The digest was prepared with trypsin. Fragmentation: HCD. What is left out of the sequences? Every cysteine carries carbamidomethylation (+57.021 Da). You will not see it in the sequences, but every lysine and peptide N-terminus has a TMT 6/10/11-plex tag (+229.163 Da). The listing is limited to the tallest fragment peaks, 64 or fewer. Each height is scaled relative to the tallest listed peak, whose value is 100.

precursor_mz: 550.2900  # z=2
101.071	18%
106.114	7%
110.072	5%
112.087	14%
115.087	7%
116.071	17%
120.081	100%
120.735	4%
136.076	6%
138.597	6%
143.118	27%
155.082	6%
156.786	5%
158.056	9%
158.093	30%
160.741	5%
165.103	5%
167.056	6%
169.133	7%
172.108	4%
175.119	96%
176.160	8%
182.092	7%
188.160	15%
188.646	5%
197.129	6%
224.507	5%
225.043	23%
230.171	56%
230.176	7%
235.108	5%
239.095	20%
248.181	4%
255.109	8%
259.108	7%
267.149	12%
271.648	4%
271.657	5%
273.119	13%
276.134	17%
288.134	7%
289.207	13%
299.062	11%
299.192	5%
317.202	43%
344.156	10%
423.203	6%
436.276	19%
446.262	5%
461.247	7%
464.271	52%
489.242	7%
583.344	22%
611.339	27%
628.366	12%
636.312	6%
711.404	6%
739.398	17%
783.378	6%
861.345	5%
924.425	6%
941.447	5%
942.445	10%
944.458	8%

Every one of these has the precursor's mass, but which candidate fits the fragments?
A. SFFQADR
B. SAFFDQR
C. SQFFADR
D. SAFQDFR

A

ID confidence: high
Peak assignments: 175.12: y1 +R, 489.24: y4 +QAD, 636.31: y5 +F, 783.38: y6 +F, 317.20: b1 +S, 464.27: b2 +F, 611.34: b3 +F, 739.40: b4 +Q, 158.09: y1-NH3, 273.12: y2-NH3, 344.16: y3-NH3, 446.26: b2-H2O, 289.21: a1, 436.28: a2, 583.34: a3, 711.40: a4, 276.13: FQ internal, 423.20: FFQ internal, 101.07: Q immonium, 112.09: R-NH3 immonium, 120.08: F immonium, 230.17: intact tag